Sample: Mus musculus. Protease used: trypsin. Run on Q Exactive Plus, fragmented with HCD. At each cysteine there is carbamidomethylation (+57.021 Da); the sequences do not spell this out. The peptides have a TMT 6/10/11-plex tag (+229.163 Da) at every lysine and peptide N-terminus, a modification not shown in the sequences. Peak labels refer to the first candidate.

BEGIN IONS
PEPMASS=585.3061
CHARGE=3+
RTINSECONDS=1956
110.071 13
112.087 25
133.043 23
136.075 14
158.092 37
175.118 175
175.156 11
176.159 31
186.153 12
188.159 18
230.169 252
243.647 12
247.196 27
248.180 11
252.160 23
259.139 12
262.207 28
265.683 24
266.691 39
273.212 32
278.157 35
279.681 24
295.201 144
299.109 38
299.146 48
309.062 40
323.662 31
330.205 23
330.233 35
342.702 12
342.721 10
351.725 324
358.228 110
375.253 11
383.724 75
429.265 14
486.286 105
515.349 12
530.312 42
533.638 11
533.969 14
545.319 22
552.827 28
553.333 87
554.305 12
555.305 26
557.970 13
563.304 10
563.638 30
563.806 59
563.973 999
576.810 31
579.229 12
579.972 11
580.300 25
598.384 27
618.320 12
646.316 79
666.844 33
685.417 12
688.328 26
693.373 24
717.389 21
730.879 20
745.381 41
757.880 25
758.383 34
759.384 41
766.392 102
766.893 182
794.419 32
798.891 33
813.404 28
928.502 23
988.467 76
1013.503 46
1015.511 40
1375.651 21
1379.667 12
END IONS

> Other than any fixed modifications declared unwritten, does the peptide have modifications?
Yes; oxidation on M8.

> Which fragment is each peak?
175.118  y_1
266.691  y_2++
383.724  y_4++
358.228  b_1
486.286  b_2
646.316  b_3
745.381  b_4
988.467  b_6
158.092  y_1-NH3
515.349  y_2-NH3
351.725  y_4-CH4SO++
1379.667  y_9-NH3
330.233  a_1
618.320  a_3
717.389  a_4
563.973  p-CH4SO+++
112.087  immonium R-NH3
133.043  immonium C(cam)
230.169  cleaved tag

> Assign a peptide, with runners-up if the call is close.
QQCVQDSM(+15.99)KR 0.99

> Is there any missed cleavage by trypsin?
1 (after K9).

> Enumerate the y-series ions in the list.
y1, y2 and y4.